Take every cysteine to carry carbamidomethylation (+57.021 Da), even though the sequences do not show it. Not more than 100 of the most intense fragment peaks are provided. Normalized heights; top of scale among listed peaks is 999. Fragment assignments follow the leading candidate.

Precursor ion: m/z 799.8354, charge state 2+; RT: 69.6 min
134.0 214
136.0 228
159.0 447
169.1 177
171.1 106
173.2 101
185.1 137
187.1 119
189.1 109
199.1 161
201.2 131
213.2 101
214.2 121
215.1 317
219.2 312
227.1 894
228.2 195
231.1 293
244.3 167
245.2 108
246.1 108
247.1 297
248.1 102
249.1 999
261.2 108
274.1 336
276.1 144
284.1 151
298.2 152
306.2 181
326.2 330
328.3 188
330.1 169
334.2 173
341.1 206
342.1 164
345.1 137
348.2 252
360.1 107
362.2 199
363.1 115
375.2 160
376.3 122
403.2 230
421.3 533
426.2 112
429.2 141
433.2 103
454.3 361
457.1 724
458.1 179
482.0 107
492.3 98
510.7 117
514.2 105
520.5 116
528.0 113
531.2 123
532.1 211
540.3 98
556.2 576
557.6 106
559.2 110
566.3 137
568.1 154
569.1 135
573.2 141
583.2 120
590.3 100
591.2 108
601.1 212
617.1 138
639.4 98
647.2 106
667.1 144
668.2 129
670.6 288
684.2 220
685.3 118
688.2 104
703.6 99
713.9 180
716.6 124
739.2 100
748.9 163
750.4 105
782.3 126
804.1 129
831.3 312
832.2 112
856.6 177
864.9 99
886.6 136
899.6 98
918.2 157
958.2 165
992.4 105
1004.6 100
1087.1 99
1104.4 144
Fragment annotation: 134.0 is y1 +D | 249.1 is y2 +D | 348.2 is y3 +V | 231.1 is b2 +DD | 328.3 is b3 +P | 457.1 is b4 +E | 556.2 is b5 +V | 684.2 is b6 +Q | 831.3 is b7 +F | 1104.4 is b9 +SW | 213.2 is b2-H2O | 429.2 is a4 | 159.0 is immonium W | 458.1 is b4 iso1 | 685.3 is b6 iso1 | 832.2 is b7 iso1
Top candidate: DDPEVQFSWFVDD (0.99)
Precursor error: -0.6 ppm
Matched intensity: 27%
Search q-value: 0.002
Neutral mass: 1597.656 Da
Cleavage: one end was not made by the enzyme
Residues whose order the peaks leave open: S8-W9

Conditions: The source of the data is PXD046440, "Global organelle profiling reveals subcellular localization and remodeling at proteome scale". The study's record names Homo sapiens and Human coronavirus OC43. Recorded for this sample: strain: HEK293; material: cells. The sample was digested using trypsin. Instrument: Orbitrap Fusion Lumos (fragmentation by HCD). Fragment masses are of low resolution, good to about 0.5 m/z.